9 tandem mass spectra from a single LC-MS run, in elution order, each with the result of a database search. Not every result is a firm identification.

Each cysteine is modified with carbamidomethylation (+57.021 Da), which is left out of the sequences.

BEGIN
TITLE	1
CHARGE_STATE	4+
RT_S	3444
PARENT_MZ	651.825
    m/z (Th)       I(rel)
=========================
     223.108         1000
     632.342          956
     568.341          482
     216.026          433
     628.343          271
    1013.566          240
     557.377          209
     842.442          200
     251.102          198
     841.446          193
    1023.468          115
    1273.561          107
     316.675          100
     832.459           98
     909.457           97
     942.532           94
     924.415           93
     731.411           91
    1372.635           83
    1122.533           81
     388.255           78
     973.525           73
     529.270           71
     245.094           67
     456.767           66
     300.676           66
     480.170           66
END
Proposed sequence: SYNDIAGHSTQVVQGNTTVPM(ox)LQK, probability 90%
Matched peaks:
y3: 388.26
y5: 632.34
y5(2+): 316.68
y6: 731.41
y7: 832.46
b2: 251.10
b4: 480.17
b13: 1372.64
y5-CH4SO: 568.34
a2: 223.11
internal PM(ox): 245.09

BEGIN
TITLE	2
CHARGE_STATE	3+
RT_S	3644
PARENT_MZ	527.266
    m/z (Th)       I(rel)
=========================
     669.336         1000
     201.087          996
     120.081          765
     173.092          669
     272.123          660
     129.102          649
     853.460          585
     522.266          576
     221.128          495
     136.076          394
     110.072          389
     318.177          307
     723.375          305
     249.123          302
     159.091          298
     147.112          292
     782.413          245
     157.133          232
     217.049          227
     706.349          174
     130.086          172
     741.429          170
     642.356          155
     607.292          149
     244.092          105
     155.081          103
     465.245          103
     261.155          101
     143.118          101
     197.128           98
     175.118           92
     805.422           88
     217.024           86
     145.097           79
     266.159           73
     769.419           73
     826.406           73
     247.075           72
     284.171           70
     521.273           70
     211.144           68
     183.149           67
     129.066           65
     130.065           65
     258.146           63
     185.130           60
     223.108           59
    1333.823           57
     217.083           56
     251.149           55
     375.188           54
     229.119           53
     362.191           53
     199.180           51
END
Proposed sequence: MDSPLAELPDQVHK, probability 90%
Matched peaks:
y1: 147.11
y2: 284.17
y6: 723.38
y6(2+): 362.19
b2: 247.08
y1-H2O: 129.10
y1-NH3: 130.09
y2-H2O: 266.16
y6-NH3: 706.35
Imm-H: 110.07

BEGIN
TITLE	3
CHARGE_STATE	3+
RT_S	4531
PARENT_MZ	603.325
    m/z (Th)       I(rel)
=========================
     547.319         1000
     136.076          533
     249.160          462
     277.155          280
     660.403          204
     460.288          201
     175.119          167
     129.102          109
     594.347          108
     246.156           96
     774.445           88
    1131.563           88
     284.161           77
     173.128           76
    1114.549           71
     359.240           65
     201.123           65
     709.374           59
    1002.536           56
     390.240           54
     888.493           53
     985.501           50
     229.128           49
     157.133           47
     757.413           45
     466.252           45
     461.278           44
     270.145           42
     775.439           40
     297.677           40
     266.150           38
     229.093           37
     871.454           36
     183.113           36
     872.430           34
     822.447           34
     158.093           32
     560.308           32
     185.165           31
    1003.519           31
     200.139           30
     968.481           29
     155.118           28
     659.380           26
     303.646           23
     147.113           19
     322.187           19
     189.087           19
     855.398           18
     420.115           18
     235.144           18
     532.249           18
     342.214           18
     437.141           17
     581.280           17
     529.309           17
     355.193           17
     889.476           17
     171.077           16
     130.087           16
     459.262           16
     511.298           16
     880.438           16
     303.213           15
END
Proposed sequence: YLLSTVENNNISTIAR, probability 99%
Matched peaks:
y1: 175.12
y2: 246.16
y3: 359.24
y4: 460.29
y5: 547.32
y6: 660.40
y7: 774.45
y8: 888.49
y9: 1002.54
b2: 277.16
b3: 390.24
y1-NH3: 158.09
y2-NH3: 229.13
y3-NH3: 342.21
y5-H2O: 529.31
y7-NH3: 757.41
y8-NH3: 871.45
y9-NH3: 985.50
y10-NH3: 1114.55
b4-H2O: 459.26
b5-H2O: 560.31
b6-H2O: 659.38
a2: 249.16
internal ST-H2O: 171.08
internal LS-CO: 173.13
internal LS-H2O: 183.11
internal ST: 189.09
internal LS: 201.12
internal NN: 229.09
Imm-Y: 136.08

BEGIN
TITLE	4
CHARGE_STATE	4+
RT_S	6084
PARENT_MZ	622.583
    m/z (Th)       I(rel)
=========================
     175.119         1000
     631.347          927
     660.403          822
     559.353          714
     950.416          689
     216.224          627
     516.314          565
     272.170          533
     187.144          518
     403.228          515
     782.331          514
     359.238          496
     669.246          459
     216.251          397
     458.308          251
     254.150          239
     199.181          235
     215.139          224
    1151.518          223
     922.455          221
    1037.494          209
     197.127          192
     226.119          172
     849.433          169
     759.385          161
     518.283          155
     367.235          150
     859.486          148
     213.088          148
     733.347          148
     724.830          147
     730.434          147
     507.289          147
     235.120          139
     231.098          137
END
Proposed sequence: GTGPVLIGITLADKNDYQDLIDR, probability 90%
Matched peaks:
y1: 175.12
y3: 403.23
y4: 516.31
y5: 631.35
y6: 759.39
y7: 922.46
y8: 1037.49
y9: 1151.52
y12(2+): 733.35
y12-NH3(2+): 724.83
b6-H2O: 507.29
internal GPV: 254.15
internal GPVL: 367.24
Likely also present: SKPHVNIGTIGHVDHGKTTLTAAITTVLAR (5+), giving y3 359.24, y4 458.31, y5 559.35, y6 660.40

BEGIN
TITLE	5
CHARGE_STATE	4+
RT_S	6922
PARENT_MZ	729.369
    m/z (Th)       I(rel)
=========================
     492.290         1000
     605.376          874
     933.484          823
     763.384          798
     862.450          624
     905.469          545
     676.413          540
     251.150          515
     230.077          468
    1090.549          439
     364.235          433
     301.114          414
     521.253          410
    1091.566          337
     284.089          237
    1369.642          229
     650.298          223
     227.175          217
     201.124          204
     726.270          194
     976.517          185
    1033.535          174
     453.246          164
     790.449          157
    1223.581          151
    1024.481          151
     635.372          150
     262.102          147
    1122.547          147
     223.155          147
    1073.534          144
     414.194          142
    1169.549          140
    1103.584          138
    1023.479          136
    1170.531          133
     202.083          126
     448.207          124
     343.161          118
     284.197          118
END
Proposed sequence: HLIQLANDAGGLDNITVALIHAESEGDQ, probability 90%
Matched peaks:
y2: 262.10
y11: 1169.55
y13: 1369.64
b2: 251.15
b3: 364.24
b4: 492.29
b5: 605.38
b6: 676.41
b7: 790.45
b8: 905.47
b8(2+): 453.25
b9: 976.52
b10: 1033.54
b11: 1090.55
y3-H2O: 301.11
b11-NH3: 1073.53
a2: 223.16
internal TV: 201.12
internal ND-CO: 202.08
internal ND: 230.08
internal LDN: 343.16
internal LAND: 414.19
Likely also present: IIGIDLGTTNSAVAVLEGTESK (3+), giving b2 227.18, b3 284.20, y5 521.25, y6 650.30, y7 763.38, y8 862.45, y9 933.48, y11 1103.58

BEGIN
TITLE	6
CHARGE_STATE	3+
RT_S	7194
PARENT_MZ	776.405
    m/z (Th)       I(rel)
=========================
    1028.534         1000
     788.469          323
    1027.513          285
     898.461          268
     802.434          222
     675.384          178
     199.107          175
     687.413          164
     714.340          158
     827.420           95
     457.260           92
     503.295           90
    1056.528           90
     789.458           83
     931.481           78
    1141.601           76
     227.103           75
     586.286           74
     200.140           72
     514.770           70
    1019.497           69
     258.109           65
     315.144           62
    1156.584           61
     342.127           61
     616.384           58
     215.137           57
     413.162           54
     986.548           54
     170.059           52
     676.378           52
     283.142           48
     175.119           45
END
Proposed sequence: AKATGFVIPTWQEALQEFYK, probability 90%
Matched peaks:
y4: 586.29
y5: 714.34
y6: 827.42
y7: 898.46
y8: 1027.51
b2: 200.14
b7: 675.38
b8: 788.47
b10: 986.55

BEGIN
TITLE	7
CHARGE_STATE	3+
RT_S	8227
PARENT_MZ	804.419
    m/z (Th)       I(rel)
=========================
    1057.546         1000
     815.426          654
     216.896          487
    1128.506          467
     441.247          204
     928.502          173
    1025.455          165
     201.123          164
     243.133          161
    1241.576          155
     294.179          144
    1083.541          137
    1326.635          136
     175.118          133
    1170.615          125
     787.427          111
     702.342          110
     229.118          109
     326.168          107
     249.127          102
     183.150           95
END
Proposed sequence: REISESILEILDENSEIFFK, probability 90%
Matched peaks:
y2: 294.18
y3: 441.25
y9: 1128.51
y10: 1241.58
b6: 702.34
b7: 815.43
b8: 928.50
b9: 1057.55
b10: 1170.62
a7: 787.43
internal IS: 201.12
internal LD: 229.12
internal EI: 243.13

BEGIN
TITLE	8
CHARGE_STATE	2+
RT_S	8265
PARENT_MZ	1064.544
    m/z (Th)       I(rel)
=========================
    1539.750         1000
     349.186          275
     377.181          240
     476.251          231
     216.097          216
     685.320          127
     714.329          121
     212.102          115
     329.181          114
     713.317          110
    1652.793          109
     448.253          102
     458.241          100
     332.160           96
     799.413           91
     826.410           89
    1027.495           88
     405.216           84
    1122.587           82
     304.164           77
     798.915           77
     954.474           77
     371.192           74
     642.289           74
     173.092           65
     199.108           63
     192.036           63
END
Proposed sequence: ATGFVIPTWQEALQEFYK, probability 90%
Matched peaks:
y8: 1027.50
y12: 1539.75
b2: 173.09
b4: 377.18
b5: 476.25
b3-H2O: 212.10
b5-H2O: 458.24
a4: 349.19
a5: 448.25
internal PT: 199.11
internal GFV: 304.16
internal LQE: 371.19
internal TGFV: 405.22
internal PTWQE: 642.29

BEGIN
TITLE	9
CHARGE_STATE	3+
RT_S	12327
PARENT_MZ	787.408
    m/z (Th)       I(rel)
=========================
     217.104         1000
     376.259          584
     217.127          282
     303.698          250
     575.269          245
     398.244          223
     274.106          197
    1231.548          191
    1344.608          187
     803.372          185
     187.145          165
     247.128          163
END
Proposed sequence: STGDTIEVNAENLLETLSILID, probability 60%
Matched peaks:
y2: 247.13
b6: 575.27
b8: 803.37
b12: 1231.55
b13: 1344.61

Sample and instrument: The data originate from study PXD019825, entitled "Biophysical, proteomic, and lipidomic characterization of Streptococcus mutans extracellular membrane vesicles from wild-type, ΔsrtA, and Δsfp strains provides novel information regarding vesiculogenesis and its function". Sample source (organism): Streptococcus mutans serotype C. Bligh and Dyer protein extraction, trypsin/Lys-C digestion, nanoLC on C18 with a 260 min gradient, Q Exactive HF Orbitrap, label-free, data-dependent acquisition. Recorded for this sample: material: cytoplasmic membrane; medium: Terleckyj defined medium; genotype: srtA deletion. The peptides come from proteins digested with trypsin. Note that the instrument was Q Exactive HF.